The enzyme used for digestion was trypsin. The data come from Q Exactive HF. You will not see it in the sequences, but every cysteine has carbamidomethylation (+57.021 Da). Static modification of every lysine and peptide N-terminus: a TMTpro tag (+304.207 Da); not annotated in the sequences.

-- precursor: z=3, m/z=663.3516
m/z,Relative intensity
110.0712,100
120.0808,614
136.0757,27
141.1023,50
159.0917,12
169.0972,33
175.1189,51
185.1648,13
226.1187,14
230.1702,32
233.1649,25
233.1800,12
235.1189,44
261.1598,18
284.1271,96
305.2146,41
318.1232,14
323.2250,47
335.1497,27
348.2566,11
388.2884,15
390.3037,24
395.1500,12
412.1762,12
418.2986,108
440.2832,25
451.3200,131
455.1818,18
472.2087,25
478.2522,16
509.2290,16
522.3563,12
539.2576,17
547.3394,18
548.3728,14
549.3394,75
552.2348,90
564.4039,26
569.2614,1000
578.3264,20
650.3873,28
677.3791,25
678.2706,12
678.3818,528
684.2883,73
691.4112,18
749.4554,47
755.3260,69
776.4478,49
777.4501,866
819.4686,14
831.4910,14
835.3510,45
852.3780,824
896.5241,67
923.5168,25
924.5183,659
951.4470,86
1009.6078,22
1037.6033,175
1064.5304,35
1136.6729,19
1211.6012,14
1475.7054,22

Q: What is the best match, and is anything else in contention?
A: IMEVFLVPADPHCR, 0.99

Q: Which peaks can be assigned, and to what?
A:
ion	m/z
immonium H	110.0712
immonium F	120.0808
int(PA-CO)	141.1023
int(PA)	169.0972
y1	175.1189
int(FL-CO)	233.1649
int(PH)	235.1189
int(FL)	261.1598
cleaved tag	305.2146
y2-NH3	318.1232
y2	335.1497
a1	390.3037
int(PHC)	395.1500
b1	418.2986
y3-NH3	455.1818
y3	472.2087
b2	549.3394
y4-NH3	552.2348
y4	569.2614
a3	650.3873
int(PADPHC)	678.2706
b3	678.3818
y5	684.2883
a4	749.4554
y6	755.3260
b4	777.4501
y7-NH3	835.3510
y7	852.3780
a5	896.5241
b5	924.5183
y8	951.4470
a6	1009.6078
b6	1037.6033
y9	1064.5304
b7	1136.6729
y10	1211.6012

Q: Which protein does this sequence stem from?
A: Ubiquitin carboxyl-terminal hydrolase 4 (Usp4, B2GUZ1), residues 488 to 501; the same sequence is also encoded elsewhere (other genes: 1).